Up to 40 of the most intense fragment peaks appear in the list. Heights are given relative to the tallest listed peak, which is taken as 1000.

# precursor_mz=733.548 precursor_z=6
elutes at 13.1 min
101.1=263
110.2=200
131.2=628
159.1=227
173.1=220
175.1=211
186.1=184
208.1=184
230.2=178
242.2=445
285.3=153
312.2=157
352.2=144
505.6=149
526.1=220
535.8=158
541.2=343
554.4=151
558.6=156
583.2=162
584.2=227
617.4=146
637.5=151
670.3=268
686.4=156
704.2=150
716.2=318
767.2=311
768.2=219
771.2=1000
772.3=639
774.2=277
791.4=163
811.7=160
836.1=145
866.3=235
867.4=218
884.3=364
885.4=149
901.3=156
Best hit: LQGEMAHIQVGQMTQAGLLEHLKLENVSLSQQLTETQHR 0.90
Mods: none
Calculated mass: 4395.2427 Da
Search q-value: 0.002
Order taken from the database: L1-Q2, G3-H7, I8-V10, Q12-Q32, T36-Q37
Peak annotations:
y1 175.1
b2 242.2
y2 312.2
y4 541.2
b10²⁺ 554.4
b11²⁺ 583.2
y5 670.3
b7 767.2
y6 771.2
y6 13C 772.3
y7 884.3
y7 13C 885.4

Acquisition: Digestion: trypsin. Instrument for these spectra: Orbitrap Fusion Lumos. Fragment m/z values are accurate only to about 0.5.